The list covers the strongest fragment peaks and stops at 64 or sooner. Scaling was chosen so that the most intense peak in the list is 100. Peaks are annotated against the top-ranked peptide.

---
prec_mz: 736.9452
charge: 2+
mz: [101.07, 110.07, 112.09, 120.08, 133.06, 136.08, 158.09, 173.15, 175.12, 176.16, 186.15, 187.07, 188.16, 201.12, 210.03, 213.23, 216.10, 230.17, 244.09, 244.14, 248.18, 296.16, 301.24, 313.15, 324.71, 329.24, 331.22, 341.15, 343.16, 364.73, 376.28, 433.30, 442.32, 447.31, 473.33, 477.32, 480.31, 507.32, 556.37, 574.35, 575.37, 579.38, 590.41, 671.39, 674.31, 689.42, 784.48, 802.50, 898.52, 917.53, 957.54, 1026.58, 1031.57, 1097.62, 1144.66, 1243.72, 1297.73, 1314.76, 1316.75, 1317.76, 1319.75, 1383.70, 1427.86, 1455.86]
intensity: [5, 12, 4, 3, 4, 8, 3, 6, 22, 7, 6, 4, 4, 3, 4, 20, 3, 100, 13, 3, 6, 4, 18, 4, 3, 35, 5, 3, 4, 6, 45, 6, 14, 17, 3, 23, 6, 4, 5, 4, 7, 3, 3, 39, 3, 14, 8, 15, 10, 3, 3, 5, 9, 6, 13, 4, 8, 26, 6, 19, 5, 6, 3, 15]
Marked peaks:
  101.07 Imm-Q
  230.17 cleaved tag
  301.24 a1
  329.24 b1
  343.16 internal-LND
  376.28 y1
  442.32 b2
  447.31 y2
  556.37 b3
  575.37 y3
  671.39 b4
  689.42 y4
  784.48 b5
  802.50 y5
  898.52 b6
  917.53 y6
  1026.58 b7
  1031.57 y7
  1097.62 b8
  1144.66 y8
Likeliest peptide: [+229.1629]-VLNDINQAK[+229.1629]
Chance of being right: 99%
Other candidates: none
Modifications: a TMT 6/10/11-plex tag on the N-terminus and a TMT 6/10/11-plex tag on K9
Molecular formula: C59[13C]8H115N15[15N]2O19
Monoisotopic mass: 1471.8764 Da
Precursor mass error: -0.4 ppm
Bonds covered: 8 of 8
From protein: Peroxisomal carnitine O-octanoyltransferase (CROT, Q9UKG9)
Protein positions: 376-384
Taxon: Homo sapiens
Precursor neutral mass: 1471.876 Da
Stretches of unproven order: none

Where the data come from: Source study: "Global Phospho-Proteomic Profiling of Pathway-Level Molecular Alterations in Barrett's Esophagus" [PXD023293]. The biological material was derived from Homo sapiens. The proteins had been digested by trypsin. Spectra from Q Exactive HF-X. Peaks come from MaxQuant's processed lists, in which most multiply charged fragments are given as 1+.